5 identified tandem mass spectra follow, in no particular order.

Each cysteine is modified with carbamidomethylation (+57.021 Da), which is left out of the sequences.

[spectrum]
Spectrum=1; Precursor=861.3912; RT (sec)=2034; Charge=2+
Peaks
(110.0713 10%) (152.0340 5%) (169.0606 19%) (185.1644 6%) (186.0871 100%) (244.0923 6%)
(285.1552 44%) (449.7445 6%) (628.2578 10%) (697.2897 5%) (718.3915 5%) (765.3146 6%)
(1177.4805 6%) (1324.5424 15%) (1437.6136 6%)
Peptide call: GQVINETSQHHDDLE
Match probability: 90%
Modifications: none
Precursor mass error: +1.5 ppm
Taxon: Equus caballus
Assigned peaks: 110.0713 -> imm. H, 169.0606 -> b2-NH3, 186.0871 -> b2, 244.0923 -> internal-NE, 285.1552 -> b3, 628.2578 -> y5, 765.3146 -> y6, 1324.5424 -> y11, 1437.6136 -> y12

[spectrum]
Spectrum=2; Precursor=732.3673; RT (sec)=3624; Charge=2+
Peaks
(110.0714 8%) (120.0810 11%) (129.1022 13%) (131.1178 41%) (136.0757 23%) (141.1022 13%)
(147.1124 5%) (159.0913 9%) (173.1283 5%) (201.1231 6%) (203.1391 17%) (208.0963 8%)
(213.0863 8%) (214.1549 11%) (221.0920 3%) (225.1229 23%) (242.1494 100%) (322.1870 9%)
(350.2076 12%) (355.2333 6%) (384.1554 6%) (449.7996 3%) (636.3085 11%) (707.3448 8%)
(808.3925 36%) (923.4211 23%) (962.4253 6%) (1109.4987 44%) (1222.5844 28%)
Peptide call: LQIWDTAGQERF
Match probability: 95%
Modifications: none
Precursor mass error: -0.3 ppm
Assigned peaks: 120.0810 -> imm. F, 159.0913 -> imm. W, 214.1549 -> a2, 225.1229 -> b2-NH3, 242.1494 -> b2, 322.1870 -> y2, 355.2333 -> b3, 636.3085 -> y5, 707.3448 -> y6, 808.3925 -> y7, 923.4211 -> y8, 1109.4987 -> y9, 1222.5844 -> y10

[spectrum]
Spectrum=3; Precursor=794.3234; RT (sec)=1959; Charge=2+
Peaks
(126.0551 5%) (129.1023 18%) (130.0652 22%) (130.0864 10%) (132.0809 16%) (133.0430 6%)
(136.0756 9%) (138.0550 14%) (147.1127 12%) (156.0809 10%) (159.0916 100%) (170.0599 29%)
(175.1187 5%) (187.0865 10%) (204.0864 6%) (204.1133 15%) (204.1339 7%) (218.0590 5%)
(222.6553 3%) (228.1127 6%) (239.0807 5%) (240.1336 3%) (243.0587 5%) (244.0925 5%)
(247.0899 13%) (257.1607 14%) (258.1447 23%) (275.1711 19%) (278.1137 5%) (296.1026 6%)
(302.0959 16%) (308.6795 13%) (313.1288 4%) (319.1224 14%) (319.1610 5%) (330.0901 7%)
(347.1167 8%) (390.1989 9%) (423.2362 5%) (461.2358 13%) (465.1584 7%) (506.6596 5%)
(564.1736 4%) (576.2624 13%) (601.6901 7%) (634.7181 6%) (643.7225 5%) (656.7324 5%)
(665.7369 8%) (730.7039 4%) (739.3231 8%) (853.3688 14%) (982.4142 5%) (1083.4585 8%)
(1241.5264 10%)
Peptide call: WCGTTQ[Deamidated]NYDADQK
Match probability: 95%
Alternatives: WCGTTQN[Deamidated]YDADQK (5%)
These differ only in where the modification sits.
Modifications: deamidation on Q6
Precursor mass error: +1.0 ppm
Taxon: Equus caballus
Assigned peaks under the best match: 129.1023 -> y1-H2O, 130.0864 -> y1-NH3, 133.0430 -> imm. C(cam), 136.0756 -> imm. Y, 147.1127 -> y1, 159.0916 -> imm. W, 218.0590 -> internal-CG, 244.0925 -> internal-Q[Deamidated]N, 257.1607 -> y2-H2O, 258.1447 -> y2-NH3, 275.1711 -> y2, 278.1137 -> internal-NY, 302.0959 -> internal-DAD, 319.1224 -> a2, 347.1167 -> b2, 390.1989 -> y3, 461.2358 -> y4, 465.1584 -> internal-YDAD, 576.2624 -> y5, 739.3231 -> y6, 853.3688 -> y7, 982.4142 -> y8, 1083.4585 -> y9, 1241.5264 -> y11

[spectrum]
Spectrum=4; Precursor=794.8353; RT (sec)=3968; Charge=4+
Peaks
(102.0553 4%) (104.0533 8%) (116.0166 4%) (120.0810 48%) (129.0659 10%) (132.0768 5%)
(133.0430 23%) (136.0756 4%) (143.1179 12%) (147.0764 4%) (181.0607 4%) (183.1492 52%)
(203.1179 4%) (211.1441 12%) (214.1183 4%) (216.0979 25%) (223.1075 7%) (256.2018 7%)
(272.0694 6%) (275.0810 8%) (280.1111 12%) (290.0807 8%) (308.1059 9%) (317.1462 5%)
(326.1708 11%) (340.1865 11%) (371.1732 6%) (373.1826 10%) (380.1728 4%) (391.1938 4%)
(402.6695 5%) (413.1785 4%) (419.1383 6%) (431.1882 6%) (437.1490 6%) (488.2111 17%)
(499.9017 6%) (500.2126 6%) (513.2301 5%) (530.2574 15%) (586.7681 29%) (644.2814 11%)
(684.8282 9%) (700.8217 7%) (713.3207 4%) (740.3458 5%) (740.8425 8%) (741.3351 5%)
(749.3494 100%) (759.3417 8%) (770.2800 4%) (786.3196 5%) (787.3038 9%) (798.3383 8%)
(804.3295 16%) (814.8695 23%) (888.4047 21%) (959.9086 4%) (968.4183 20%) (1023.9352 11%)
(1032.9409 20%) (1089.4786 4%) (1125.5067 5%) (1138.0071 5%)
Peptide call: TNTNVNCPIECFMPLDVQADRDDS[Phospho]RE
Match probability: 95%
Modifications: phosphorylation on S24
Precursor mass error: +2.4 ppm
Taxon: Equus caballus
Assigned peaks: 102.0553 -> imm. E, 104.0533 -> imm. M, 120.0810 -> imm. F, 133.0430 -> imm. C(cam), 183.1492 -> internal-PI-CO, 211.1441 -> internal-PI, 214.1183 -> internal-NV, 216.0979 -> b2, 272.0694 -> internal-EC-H2O, 275.0810 -> internal-NC, 280.1111 -> internal-CF-CO, 290.0807 -> internal-EC, 308.1059 -> internal-CF, 317.1462 -> b3, 326.1708 -> internal-PLD, 340.1865 -> internal-PIE, 371.1732 -> internal-CPI, 373.1826 -> y3-H3PO4, 380.1728 -> y6-H3PO4^2, 413.1785 -> b4-H2O, 419.1383 -> internal-ECF-H2O, 431.1882 -> b4, 437.1490 -> internal-ECF, 488.2111 -> y4-H3PO4, 500.2126 -> y12^3, 513.2301 -> b5-NH3, 530.2574 -> b5, 586.7681 -> y10-H3PO4^2, 644.2814 -> y11-H3PO4^2, 700.8217 -> y12-H3PO4^2, 749.3494 -> y13-H3PO4^2, 759.3417 -> y6-H3PO4, 786.3196 -> b7-H2O, 787.3038 -> b7-NH3, 798.3383 -> y13^2, 804.3295 -> b7, 814.8695 -> y14-H3PO4^2, 888.4047 -> y15-H3PO4^2, 968.4183 -> y16-H3PO4^2, 1032.9409 -> y17-H3PO4^2, 1089.4786 -> y18-H3PO4^2, 1125.5067 -> b10-H2O, 1138.0071 -> y19-H3PO4^2

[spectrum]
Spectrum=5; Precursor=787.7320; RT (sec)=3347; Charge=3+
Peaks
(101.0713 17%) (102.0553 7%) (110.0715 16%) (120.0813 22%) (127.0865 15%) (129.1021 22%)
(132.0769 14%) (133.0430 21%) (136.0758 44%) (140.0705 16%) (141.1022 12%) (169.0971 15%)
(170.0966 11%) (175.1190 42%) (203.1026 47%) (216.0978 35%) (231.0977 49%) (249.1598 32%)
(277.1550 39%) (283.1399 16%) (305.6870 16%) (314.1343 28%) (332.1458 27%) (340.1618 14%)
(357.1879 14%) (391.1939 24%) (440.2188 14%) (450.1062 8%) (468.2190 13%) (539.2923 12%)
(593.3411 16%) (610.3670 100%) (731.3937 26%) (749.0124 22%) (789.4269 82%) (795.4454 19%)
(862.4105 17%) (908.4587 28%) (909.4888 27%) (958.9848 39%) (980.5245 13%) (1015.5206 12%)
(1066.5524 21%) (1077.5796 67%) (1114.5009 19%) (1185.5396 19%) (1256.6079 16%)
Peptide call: TETITGFQVDAVPANGQPPIQR + a sodium ion in place of a proton (+21.982 Da) (site open)
Match probability: 90%
Taxon: Equus caballus
Assigned peaks: 101.0713 -> imm. Q, 102.0553 -> imm. E, 120.0813 -> imm. F, 141.1022 -> internal-PA-CO, 169.0971 -> internal-PA, 175.1190 -> y1, 203.1026 -> a2, 231.0977 -> b2, 283.1399 -> internal-PAN, 305.6870 -> y5^2, 314.1343 -> b3-H2O, 332.1458 -> b3, 340.1618 -> internal-PANG, 468.2190 -> internal-PANGQ, 539.2923 -> y10^2, 593.3411 -> y5-NH3, 610.3670 -> y5, 795.4454 -> y7, 908.4587 -> y17^2, 909.4888 -> y8, 958.9848 -> y18^2, 980.5245 -> y9, 1015.5206 -> y19^2, 1077.5796 -> y10, 1114.5009 -> b10, 1185.5396 -> b11

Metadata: The sample originates from Equus caballus. Enzymatic digestion was performed using trypsin. Acquisition was done on Q Exactive.